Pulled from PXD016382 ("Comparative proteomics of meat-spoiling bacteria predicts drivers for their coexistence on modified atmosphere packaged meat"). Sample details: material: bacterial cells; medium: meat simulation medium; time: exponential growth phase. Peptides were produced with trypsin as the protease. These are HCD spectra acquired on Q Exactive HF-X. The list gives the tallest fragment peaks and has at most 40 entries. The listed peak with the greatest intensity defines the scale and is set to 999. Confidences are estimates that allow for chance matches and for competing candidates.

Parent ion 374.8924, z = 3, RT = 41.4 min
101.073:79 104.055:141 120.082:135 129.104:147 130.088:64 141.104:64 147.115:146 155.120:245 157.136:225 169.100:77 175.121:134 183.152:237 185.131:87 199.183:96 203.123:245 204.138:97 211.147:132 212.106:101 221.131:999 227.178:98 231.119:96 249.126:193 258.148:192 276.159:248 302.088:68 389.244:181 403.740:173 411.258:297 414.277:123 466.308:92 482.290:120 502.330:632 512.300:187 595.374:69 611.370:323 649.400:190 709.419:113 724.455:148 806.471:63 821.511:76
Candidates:
#1 VMAPIVSHLR, probability 0.99
Monoisotopic mass: 1121.6379 Da
Explained intensity: 23%
Cleavages seen: 5 of 9
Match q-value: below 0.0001
Observed mass: 1121.655 Da
Order not shown by the fragments: V1-M2, I5-V6, S7-L9
Identified fragments: Imm-M 104.055; y1 175.121; a2 203.123; b2 231.119; y7^2 411.258; y4 512.300; b6 611.370; y6 724.455; y7 821.511